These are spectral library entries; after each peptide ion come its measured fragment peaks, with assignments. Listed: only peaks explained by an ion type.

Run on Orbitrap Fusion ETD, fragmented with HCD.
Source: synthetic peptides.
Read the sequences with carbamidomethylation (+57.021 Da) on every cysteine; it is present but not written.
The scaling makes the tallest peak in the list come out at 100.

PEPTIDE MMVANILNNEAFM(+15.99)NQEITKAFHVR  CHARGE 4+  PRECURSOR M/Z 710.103
102.05 [12] "Imm-E"
104.05 [21] "Imm-M"
120.08 [47] "Imm-F"
175.12 [20] "y1"
186.09 [18] "int AN"
200.14 [19] "int KA"
228.13 [23] "int NI"
229.09 [14] "int NN"
235.09 [62] "a2"
244.09 [14] "int NE"
263.09 [71] "b2"
285.16 [23] "int VAN"
299.17 [20] "int ANI"
362.16 [27] "b3"
411.25 [15] "y3"
530.21 [11] "b5-NH3"
546.28 [14] "y13^3+"
547.23 [29] "b5"
558.32 [23] "y4"
629.35 [38] "y5"
643.29 [36] "b6-NH3"
660.32 [54] "b6"
671.86 [56] "y11^2+"
713.38 [26] "y12-CH4SO^2+"
745.38 [68] "y12^2+"
756.38 [14] "b7-NH3"
757.45 [13] "y6"
773.41 [12] "b7"
786.92 [47] "y13-CH4SO^2+"
818.92 [97] "y13^2+"
822.44 [44] "y14-CH4SO^2+"
854.43 [100] "y14^2+"
858.49 [34] "y7"
886.96 [12] "y15-CH4SO^2+"
887.45 [16] "b8"
909.95 [12] "y15-H2O^2+"
910.44 [19] "y15-NH3^2+"
918.95 [23] "y15^2+"
919.45 [34] "y15^2+ isotope"
971.58 [26] "y8"
975.98 [27] "y16^2+"
976.47 [42] "y16^2+ isotope"
1001.00 [15] "y17-CH4SO^2+"
1001.50 [26] "y17-CH4SO^2+ isotope"
1024.48 [32] "y17-NH3^2+"
1033.00 [34] "y17^2+"
1033.49 [73] "y17^2+ isotope"
1089.54 [30] "y18^2+"
1100.62 [17] "y9"
Conf.: 99%

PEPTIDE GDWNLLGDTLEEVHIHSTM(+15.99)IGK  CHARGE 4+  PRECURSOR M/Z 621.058
110.07 [19] "Imm-H"
129.10 [19] "y1-H2O"
147.11 [17] "y1"
159.09 [89] "Imm-W"
173.06 [13] "b2"
187.11 [37] "y2-NH3"
187.14 [15] "int TL-CO"
199.18 [28] "int LL-CO"
200.14 [28] "int NL-CO"
204.13 [13] "y2"
215.14 [13] "int TL"
217.08 [12] "int DT"
227.18 [11] "int LL"
228.13 [19] "int NL"
274.11 [14] "int GDT"
286.14 [13] "int LGD"
301.13 [28] "int WN"
341.13 [11] "b3-H2O"
387.19 [12] "int LGDT"
520.27 [21] "y9^2+"
569.24 [16] "b5-NH3"
569.80 [26] "y10^2+"
586.26 [24] "b5"
625.33 [13] "y11-H2O^2+"
634.33 [38] "y11^2+"
652.33 [30] "y6"
666.85 [23] "y12-CH4SO^2+"
682.33 [13] "b6-NH3"
689.84 [26] "y12-H2O^2+"
698.85 [100] "y12^2+"
755.39 [47] "y13^2+"
789.39 [28] "y7"
805.91 [20] "y14^2+"
806.42 [25] "y14^2+ isotope"
859.95 [18] "y16-CH4SO^2+"
860.44 [22] "y16-CH4SO^2+ isotope"
863.43 [13] "y15^2+"
863.93 [17] "y15^2+ isotope"
882.93 [20] "y16-H2O^2+"
891.94 [85] "y16^2+"
902.49 [13] "y8"
948.48 [41] "y17^2+"
1039.53 [12] "y9"
Conf.: 99%

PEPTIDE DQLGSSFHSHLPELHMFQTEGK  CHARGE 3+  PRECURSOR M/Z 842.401
101.07 [17] "Imm-Q"
110.07 [21] "Imm-H"
120.08 [9] "Imm-F"
129.10 [18] "y1-H2O"
130.09 [7] "y1-NH3"
147.11 [17] "y1"
204.13 [22] "y2"
227.07 [21] "b2-NH3"
227.10 [7] "int PE"
244.09 [100] "b2"
357.18 [7] "b3"
434.23 [8] "y4"
489.23 [6] "y8^2+"
545.77 [7] "y9^2+"
562.29 [6] "y5"
658.82 [34] "y11^2+"
709.35 [28] "y6"
715.35 [7] "y12^2+"
761.38 [15] "y20^3+"
827.40 [8] "y14^2+"
840.39 [28] "y7"
895.93 [20] "y15^2+"
959.42 [8] "b9"
977.45 [26] "y8"
1012.99 [9] "y17^2+"
1056.51 [23] "y18^2+"
1076.01 [7] "y19-H2O^2+"
1085.01 [76] "y19^2+"
1096.49 [7] "b10"
1132.55 [16] "y20-H2O^2+"
1141.56 [40] "y20^2+"
1209.57 [20] "b11"
1210.55 [7] "b11 isotope"
1316.63 [45] "y11"
Conf.: 99%